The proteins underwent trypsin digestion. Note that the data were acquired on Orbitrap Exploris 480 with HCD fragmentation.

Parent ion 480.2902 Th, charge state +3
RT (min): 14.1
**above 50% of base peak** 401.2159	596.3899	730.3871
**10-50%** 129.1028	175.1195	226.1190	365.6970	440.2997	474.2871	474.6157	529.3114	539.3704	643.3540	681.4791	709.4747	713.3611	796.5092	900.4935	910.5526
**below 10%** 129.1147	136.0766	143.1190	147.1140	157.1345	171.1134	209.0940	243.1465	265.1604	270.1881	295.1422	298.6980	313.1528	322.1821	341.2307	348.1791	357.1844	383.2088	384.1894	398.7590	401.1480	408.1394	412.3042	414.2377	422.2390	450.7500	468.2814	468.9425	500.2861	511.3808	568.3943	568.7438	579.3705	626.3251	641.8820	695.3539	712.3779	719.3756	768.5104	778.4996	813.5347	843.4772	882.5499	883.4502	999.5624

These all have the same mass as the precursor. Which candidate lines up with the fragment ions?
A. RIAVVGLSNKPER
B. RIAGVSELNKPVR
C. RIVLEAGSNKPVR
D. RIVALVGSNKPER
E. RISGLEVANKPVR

Choose A, RIAVVGLSNKPER. Number of matched b and y ions: 24 for A, 4 for B, 3 for C, 17 for D and 4 for E.

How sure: very strong, 99%
Ion assignments:
- a1+, 129.11
- internal AV-CO, 143.12
- internal AV, 171.11
- y1+, 175.12
- internal NK, 243.15
- y4++, 265.16
- b6++, 298.70
- y5++, 322.18
- b3+, 341.23
- y6-NH3++, 357.18
- y6++, 365.70
- y3-H2O+, 383.21
- y3-NH3+, 384.19
- b8++, 398.76
- y3+, 401.22
- a4+, 412.30
- y7++, 422.24
- b4+, 440.30
- y8++, 450.75
- p-H2O+++, 474.29
- p-NH3+++, 474.62
- y9++, 500.29
- y4+, 529.31
- b5+, 539.37
- a6+, 568.39
- b6+, 596.39
- y5-NH3+, 626.33
- y12++, 641.88
- y5+, 643.35
- a7+, 681.48
- b7+, 709.47
- y6-H2O+, 712.38
- y6-NH3+, 713.36
- y6+, 730.39
- a8+, 768.51
- b8-H2O+, 778.50
- b8+, 796.51
- y7+, 843.48
- a9+, 882.55
- y8+, 900.49
- b9+, 910.55
- y9+, 999.56